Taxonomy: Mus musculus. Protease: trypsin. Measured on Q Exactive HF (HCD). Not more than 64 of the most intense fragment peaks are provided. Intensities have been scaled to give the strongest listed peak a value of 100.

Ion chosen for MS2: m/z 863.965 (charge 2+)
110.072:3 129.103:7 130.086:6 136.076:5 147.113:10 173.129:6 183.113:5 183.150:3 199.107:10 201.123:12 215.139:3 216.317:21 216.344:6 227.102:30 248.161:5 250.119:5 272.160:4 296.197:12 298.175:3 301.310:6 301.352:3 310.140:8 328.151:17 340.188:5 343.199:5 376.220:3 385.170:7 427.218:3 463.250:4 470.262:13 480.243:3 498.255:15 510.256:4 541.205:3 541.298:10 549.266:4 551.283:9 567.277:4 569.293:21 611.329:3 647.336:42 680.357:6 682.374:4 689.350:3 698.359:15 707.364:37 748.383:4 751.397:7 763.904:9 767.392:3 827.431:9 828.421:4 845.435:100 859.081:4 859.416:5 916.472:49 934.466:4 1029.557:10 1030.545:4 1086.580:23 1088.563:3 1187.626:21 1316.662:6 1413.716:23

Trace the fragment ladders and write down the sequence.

The precursor has m/z 863.965 and charge 2+, which gives a neutral mass of 1725.915 Da.

y series from the C-terminal end, starting value H2O + H+ (19.018):
y1 147.113: +128.095 = K
y2 248.161: +101.048 = T
y3 376.220: +128.059 = Q
y4 463.250: +87.030 = S
y6 647.336: +184.086 = perhaps P + S (order unknown)
y7 748.383: +101.047 = T
y8 845.435: +97.052 = P
y9 916.472: +71.037 = A
y10 1029.557: +113.085 = L/I
y11 1086.580: +57.023 = G
y12 1187.626: +101.046 = T
y13 1316.662: +129.036 = E
y14 1413.716: +97.054 = P
From the final y ion to the full peptide (MH+): 313.21 = a stretch of undetermined residues

Result: [313.21 Da]PETGLAPT[184.086 Da]SQTK, incomplete where a mass is shown. L stands for leucine or isoleucine, which have the same mass.

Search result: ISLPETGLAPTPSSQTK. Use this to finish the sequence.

313.21 = ISL (calculated 313.200)
184.086 = PS (calculated 184.085)
Peptide mass: 1725.915 Da (calculated).

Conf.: confident, 99%
Labelled peaks: 129.103 -> y1-18, 130.086 -> y1-17, 147.113 -> y1, 173.129 -> a2, 183.113 -> b2-18, 199.107 -> int(PT), 201.123 -> b2, 227.102 -> int(PE), 248.161 -> y2, 272.160 -> int(TGL), 296.197 -> b3-18, 298.175 -> int(SLP), 310.140 -> int(PET-18), 328.151 -> int(PET), 340.188 -> int(LPE), 343.199 -> int(TGLA), 376.220 -> y3, 385.170 -> int(PETG), 427.218 -> int(SLPE), 463.250 -> y4, 498.255 -> int(PETGL), 569.293 -> int(PETGLA), 647.336 -> y6, 680.357 -> b7-18, 707.364 -> y14^2, 748.383 -> y7, 763.904 -> y15^2, 827.431 -> y8-18, 845.435 -> y8, 916.472 -> y9, 1029.557 -> y10, 1086.580 -> y11, 1187.626 -> y12, 1316.662 -> y13, 1413.716 -> y14